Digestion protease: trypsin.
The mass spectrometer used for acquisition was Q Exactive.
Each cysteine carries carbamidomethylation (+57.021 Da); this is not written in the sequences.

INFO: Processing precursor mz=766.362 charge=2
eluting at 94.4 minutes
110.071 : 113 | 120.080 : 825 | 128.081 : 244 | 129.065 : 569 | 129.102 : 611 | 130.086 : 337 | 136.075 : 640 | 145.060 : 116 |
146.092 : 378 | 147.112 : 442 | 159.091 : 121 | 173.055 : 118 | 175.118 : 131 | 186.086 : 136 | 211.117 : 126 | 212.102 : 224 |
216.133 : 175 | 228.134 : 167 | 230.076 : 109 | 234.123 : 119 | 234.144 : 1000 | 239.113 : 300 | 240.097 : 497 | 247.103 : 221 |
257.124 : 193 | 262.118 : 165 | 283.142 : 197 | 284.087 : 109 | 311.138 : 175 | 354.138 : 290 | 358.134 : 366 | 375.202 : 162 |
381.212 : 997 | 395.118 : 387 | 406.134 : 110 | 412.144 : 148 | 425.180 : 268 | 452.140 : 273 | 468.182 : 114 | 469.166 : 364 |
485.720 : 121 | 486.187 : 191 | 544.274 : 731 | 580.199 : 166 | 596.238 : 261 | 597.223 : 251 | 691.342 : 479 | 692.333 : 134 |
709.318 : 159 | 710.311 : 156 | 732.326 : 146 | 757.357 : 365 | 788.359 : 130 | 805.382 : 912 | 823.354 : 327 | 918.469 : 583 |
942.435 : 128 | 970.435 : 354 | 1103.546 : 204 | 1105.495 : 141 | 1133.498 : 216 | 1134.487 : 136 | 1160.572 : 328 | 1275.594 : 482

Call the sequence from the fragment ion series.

At charge 2+, a precursor m/z of 766.362 gives a neutral mass of 1530.709 Da.

y ions, from the C-terminus, starting at water plus a proton (19.018):
y1 147.112: +128.094 = K
y2 234.144: +87.032 = S
y3 381.212: +147.068 = F
y4 544.274: +163.062 = Y
y5 691.342: +147.068 = F
y6 805.382: +114.040 = N
y7 918.469: +113.087 = L/I
y9 1103.546: +185.077 = a gap that fits A + N, or G + Q (order open)
y10 1160.572: +57.026 = G
y11 1275.594: +115.022 = tentatively D
Subtract the last y ion from the whole peptide (MH+): 256.12 = tentatively Q + Q

From the N-terminus, the b series, with one proton (1.007) as its origin:
b2 257.124: +256.117 = tentatively Q + Q
b? 486.187: +229.063 = a gap that fits D + N (order open)

Across the two ladders, b 486.187 to the complement of y 1103.546: 57.01 = G
Across the two ladders, b 486.187 to the complement of y 918.469: 128.07 = Q

Sequence with mass gaps: [gap 256.117][gap 115.022]GGQLNFYFSK. Leu and Ile weigh the same, so both are written L.

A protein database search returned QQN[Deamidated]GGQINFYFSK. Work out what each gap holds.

The gap of 256.117 is QQ, calculated 256.117.
The gap of 115.022 is N[Deamidated], calculated 115.027.
Calculated mass 1530.710 Da; observed 1530.709 Da.

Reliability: 0.99
Explained peaks: 120.080: immonium F, 129.102: y1-H2O, 130.086: y1-NH3, 136.075: immonium Y, 145.060: internal N[Deamidated]G-CO, 147.112: y1, 173.055: internal N[Deamidated]G, 186.086: internal GQ, 216.133: y2-H2O, 228.134: internal IN, 230.076: internal N[Deamidated]GG, 234.123: internal NF-CO, 234.144: y2, 239.113: b2-H2O, 240.097: b2-NH3, 257.124: b2, 262.118: internal NF, 283.142: internal FY-CO, 311.138: internal FY, 354.138: b3-H2O, 358.134: internal QN[Deamidated]GG, 375.202: internal INF, 381.212: y3, 412.144: b4-NH3, 425.180: internal NFY, 468.182: b5-H2O, 469.166: b5-NH3, 486.187: b5, 544.274: y4, 596.238: b6-H2O, 597.223: b6-NH3, 691.342: y5, 709.318: b7-H2O, 710.311: b7-NH3, 757.357: precursor-H2O^2, 788.359: y6-NH3, 805.382: y6, 918.469: y7, 970.435: b9-H2O, 1103.546: y9, 1133.498: b10-H2O, 1134.487: b10-NH3, 1160.572: y10, 1275.594: y11